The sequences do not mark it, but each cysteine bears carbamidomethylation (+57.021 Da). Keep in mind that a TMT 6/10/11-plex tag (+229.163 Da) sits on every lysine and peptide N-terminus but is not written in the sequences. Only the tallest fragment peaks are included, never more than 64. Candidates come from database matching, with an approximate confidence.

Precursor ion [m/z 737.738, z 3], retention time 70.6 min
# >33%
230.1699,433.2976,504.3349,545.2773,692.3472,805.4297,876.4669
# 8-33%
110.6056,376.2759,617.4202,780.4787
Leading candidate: EADFLAVDGGQVYIAGK [0.99]
Modifications: only the fixed ones | Molecular formula: C95[13C]8H161N21[15N]2O30 | Theoretical neutral mass: 2210.1989 Da | Intensity explained: 97% | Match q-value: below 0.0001 | Protein: Serotransferrin (tfa, B8JL43) | Neutral mass: 2210.192 Da
Fragment ions:
y1 376.28
y2 433.30
y3 504.33
y4 617.42
y5 780.48
b3 545.28
b4 692.35
b5 805.43
b6 876.47
intact tag 230.17

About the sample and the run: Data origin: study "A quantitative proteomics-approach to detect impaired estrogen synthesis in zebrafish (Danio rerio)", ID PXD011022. The specimen is from Danio rerio. Experimental condition: material: testis; time: 21 days exposure. Digest: trypsin. The mass spectrometer was Q Exactive.